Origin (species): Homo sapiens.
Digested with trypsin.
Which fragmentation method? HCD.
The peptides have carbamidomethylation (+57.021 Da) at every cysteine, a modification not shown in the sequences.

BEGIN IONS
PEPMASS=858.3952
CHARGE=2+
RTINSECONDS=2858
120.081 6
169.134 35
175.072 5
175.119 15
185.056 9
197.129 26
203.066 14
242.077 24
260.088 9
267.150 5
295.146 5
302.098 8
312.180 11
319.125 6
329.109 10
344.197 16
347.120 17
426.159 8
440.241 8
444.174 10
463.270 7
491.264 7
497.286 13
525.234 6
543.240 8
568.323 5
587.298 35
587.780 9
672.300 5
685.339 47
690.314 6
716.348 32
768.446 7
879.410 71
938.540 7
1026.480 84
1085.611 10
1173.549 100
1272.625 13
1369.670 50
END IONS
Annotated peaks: 1173.549: y8 | 1026.480: y7 | 879.410: y6 | 1369.670: y10 | 685.339: y10^2+ | 169.134: internal PV-CO | 716.348: y5 | 197.129: internal PV | 242.077: b3-H2O | 347.120: b4 | 344.197: internal PVF | 175.119: y1 | 203.066: b2 | 1272.625: y9 | 312.180: y2 | 329.109: b4-H2O | 444.174: b5 | 185.056: b2-H2O | 260.088: b3 | 426.159: b5-H2O | 440.241: y3 | 543.240: b6 | 491.264: internal PVFF | 120.081: F immonium | 690.314: b7 | 525.234: b6-H2O | 319.125: a4 | 267.150: internal FF-CO | 672.300: b7-H2O | 175.072: a2 | 295.146: internal FF
Best candidate: DSGSPVFFYEFQHR
ID confidence: 99%
Chemical formula: C80H106N20O23
Calculated mass: 1714.7740 Da
Precursor error: +1.1 ppm
Protein: Carboxylesterase 3 (CES3, Q6UWW8)
Protein positions: 431-444
Residues the ladder does not order: D1-S2, E10-F11